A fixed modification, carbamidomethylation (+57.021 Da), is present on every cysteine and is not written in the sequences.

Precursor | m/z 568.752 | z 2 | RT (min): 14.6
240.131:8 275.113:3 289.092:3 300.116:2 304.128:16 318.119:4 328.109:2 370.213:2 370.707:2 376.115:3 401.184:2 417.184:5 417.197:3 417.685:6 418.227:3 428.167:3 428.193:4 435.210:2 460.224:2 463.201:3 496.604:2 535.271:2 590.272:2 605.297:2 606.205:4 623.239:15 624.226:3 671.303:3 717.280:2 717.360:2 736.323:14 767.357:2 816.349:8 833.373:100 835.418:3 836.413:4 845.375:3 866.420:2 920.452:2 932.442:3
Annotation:
* 463.201 = y4
* 623.239 = y5
* 736.323 = y6
* 833.373 = y7
* 417.197 = y7^2
* 932.442 = y8
* 304.128 = b3
* 401.184 = b4
* 318.119 = y2-NH3
* 606.205 = y5-NH3
* 816.349 = y7-NH3
* 428.193 = internal PICG
Proposed peptide: M(ox)GVPICGACR
Posterior probability: 0.99
PTMs: oxidation on M1 | Elemental formula: C44H77N15O14S3 | Intensity explained: 68% | Cleavages seen: 5 of 9 | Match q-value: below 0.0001 | Protein match: LIM and senescent cell antigen-like-containing domain protein 1 (Lims1, Q99JW4) | Position in protein: 188-197 | Protein's organism: Mus musculus | Residues the ladder does not order: M1-G2, G7-R10

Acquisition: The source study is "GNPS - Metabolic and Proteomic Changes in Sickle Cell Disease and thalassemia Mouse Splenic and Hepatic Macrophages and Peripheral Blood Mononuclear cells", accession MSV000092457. Sample source (organism): Mus musculus. The sample: material: spleen macrophages; health: beta-thalassemia; genotype: Hbbth3/+ (heterozygous beta1/beta2 globin deletion). Cleaved with trypsin. Acquired on timsTOF Pro 2.